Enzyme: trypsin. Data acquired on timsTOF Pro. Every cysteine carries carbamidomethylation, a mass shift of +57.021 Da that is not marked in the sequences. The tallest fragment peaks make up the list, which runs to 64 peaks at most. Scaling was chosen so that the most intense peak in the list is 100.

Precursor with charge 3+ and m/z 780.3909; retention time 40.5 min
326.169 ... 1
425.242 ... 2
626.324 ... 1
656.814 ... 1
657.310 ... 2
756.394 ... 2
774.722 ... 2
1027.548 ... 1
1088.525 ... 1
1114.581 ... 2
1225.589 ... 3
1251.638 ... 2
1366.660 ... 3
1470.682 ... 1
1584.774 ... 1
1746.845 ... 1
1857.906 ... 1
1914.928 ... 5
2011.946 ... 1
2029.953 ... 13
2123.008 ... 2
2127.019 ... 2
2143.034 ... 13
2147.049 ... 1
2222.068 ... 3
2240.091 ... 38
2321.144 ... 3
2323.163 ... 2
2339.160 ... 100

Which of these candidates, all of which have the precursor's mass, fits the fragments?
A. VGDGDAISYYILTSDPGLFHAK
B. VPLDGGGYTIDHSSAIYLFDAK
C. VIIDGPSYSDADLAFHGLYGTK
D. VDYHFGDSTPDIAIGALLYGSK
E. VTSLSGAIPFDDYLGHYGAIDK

Choice B, VPLDGGGYTIDHSSAIYLFDAK.

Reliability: 99%
Assignments:
y6: 756.394
y9: 1027.548
y10: 1114.581
y11: 1251.638
y11++: 626.324
y12: 1366.660
y17: 1857.906
y18: 1914.928
y19: 2029.953
y20: 2143.034
y21: 2240.091
b4: 425.242
b11: 1088.525
b12: 1225.589
b13++: 656.814
b15: 1470.682
b17: 1746.845
y19-H2O: 2011.946
y21-H2O: 2222.068
p-NH3+++: 774.722
p: 2339.160
int PLD: 326.169
b13++ 13C: 657.310